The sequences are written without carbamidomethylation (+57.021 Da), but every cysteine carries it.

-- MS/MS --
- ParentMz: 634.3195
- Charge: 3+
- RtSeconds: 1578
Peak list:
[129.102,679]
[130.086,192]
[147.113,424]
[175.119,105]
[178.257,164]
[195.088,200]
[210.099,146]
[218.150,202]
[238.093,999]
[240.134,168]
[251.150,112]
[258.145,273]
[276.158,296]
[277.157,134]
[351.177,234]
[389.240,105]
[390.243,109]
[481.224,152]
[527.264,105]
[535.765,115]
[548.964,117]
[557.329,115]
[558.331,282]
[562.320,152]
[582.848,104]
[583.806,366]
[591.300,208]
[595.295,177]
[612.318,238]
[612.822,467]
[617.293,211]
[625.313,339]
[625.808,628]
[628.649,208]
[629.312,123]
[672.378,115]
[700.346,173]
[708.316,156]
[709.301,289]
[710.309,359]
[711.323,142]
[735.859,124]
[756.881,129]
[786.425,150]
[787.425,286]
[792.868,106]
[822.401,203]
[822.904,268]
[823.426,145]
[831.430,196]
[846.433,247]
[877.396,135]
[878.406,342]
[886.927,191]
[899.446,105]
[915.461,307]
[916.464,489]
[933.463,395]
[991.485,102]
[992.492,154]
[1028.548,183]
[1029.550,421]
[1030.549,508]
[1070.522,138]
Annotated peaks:
| m/z | ion |
|---|---|
| 129.102 | y1-H2O+ |
| 130.086 | y1-NH3+ |
| 147.113 | y1+ |
| 218.150 | y2+ |
| 240.134 | b2-H2O+ |
| 258.145 | b2+ |
| 535.765 | y11++ |
| 628.649 | precursor-NH3+++ |
| 700.346 | y14++ |
| 735.859 | b14++ |
| 756.881 | y15++ |
| 792.868 | b15++ |
| 822.401 | y16++ |
| 822.904 | y16++ iso1 |
| 831.430 | b7+ |
| 846.433 | y9+ |
| 878.406 | y17-NH3++ |
| 886.927 | y17++ |
| 915.461 | y10-H2O+ |
| 933.463 | y10+ |
| 1070.522 | y11+ |
Sequence: KEMISELHSSAAEGNVAK [almost certain]
Monoisotopic mass: 1899.9360 Da
Bond coverage: 11 of 17
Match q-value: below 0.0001
Protein's organism: Mus musculus

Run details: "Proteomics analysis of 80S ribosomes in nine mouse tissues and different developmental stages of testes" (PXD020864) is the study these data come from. This one is from Mus musculus. Experimental condition: material: kidney; time: adult; extract: 80S ribosome (monosome) proteins. Protein cleavage by trypsin. Fragmentation: HCD; instrument: Orbitrap Fusion Lumos.